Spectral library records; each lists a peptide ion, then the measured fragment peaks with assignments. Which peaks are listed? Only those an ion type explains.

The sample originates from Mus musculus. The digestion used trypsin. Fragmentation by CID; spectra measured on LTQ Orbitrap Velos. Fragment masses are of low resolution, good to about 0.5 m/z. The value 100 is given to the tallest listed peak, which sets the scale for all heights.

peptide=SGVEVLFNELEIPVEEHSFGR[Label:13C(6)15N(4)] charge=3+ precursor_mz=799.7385
[373.2, 4%] b(4)+,[472.3, 8%] b(5)+,[534.3, 10%] y(9)++,
[567.4, 5%] b(6)-H2O+,[585.5, 9%] b(6)+,[591.1, 8%] y(10)++,
[655.6, 9%] y(11)++,[712.1, 10%] y(12)++,[732.5, 4%] b(7)+,
[752.0, 5%] y(19)+++,[833.7, 26%] y(14)++,[907.3, 100%] y(15)++,
[963.8, 80%] y(16)++,[1013.3, 35%] y(17)++,[1067.6, 24%] y(9)+,
[1069.9, 80%] b(19)-H2O++,[1077.8, 26%] y(18)++
Estimated confidence: 99%